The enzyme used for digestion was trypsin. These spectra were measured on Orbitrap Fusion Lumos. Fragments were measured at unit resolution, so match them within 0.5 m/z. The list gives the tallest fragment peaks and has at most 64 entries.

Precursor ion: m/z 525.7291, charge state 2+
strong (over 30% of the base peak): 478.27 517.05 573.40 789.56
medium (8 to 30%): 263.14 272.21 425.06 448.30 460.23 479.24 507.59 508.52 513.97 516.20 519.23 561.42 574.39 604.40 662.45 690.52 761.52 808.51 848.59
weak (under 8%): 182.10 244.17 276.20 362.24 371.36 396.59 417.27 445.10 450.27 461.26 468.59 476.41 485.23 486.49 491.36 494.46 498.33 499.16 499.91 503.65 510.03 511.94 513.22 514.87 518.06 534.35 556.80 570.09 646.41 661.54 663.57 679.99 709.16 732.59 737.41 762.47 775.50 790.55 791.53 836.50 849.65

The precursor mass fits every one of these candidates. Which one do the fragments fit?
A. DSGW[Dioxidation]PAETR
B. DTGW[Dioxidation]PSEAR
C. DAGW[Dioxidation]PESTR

The answer is DSGW[Dioxidation]PAETR, option A.

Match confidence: 90%
Peaks accounted for:
276.20 → y2
476.41 → y4
573.40 → y5
848.59 → y7
425.06 → y7++
478.27 → b4
646.41 → b6
775.50 → b7
460.23 → b4-H2O
517.05 → parent-H2O++
479.24 → b4 isotope
574.39 → y5 isotope
849.65 → y7 isotope